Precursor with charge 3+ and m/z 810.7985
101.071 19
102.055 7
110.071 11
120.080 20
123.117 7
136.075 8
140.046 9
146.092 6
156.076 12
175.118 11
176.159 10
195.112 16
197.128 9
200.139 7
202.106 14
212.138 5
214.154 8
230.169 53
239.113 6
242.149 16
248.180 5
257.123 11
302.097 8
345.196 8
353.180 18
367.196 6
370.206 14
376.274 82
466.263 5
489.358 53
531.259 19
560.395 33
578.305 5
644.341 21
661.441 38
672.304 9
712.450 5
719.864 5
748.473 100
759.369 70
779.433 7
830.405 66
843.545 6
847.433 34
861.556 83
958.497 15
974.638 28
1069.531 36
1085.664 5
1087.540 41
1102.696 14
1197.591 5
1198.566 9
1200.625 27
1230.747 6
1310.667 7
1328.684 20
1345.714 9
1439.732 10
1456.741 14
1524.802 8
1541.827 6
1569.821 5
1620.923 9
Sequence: DGEIDAK[+229.1629]ELQQILSTALK[+229.1629]
Probability: 0.99
Molecular formula: C101[13C]8H186N24[15N]2O35 | Matched intensity: 61% | Bonds covered: 12 of 17 | From protein: Uncharacterized protein (NEMVEDRAFT_v1g243450, A7S7W7) | Species: Nematostella vectensis
Explained peaks: 748.473 y5 | 861.556 y6 | 376.274 y1 | 230.169 intact tag | 489.358 y2 | 1087.540 b8 | 661.441 y4 | 1069.531 b8-H2O | 560.395 y3 | 974.638 y7 | 1200.625 b9 | 1328.684 b10 | 101.071 Q immonium | 242.149 int LQ | 958.497 b7 | 1456.741 b11 | 1102.696 y8 | 370.206 int LQQ | 257.123 int QQ | 302.097 b3 | 214.154 int LQ-CO | 1310.667 b10-H2O | 102.055 E immonium | 1541.827 a12 | 843.545 y6-H2O | 1230.747 y9 | 1569.821 b12 | 719.864 b11-H2O^2+ | 1085.664 y8-NH3

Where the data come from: Organism of origin: Nematostella vectensis. Recorded for this sample: material: decellularized mesoglea (extracellular matrix). Peptides were generated by digestion with trypsin. MS/MS acquired on Q Exactive.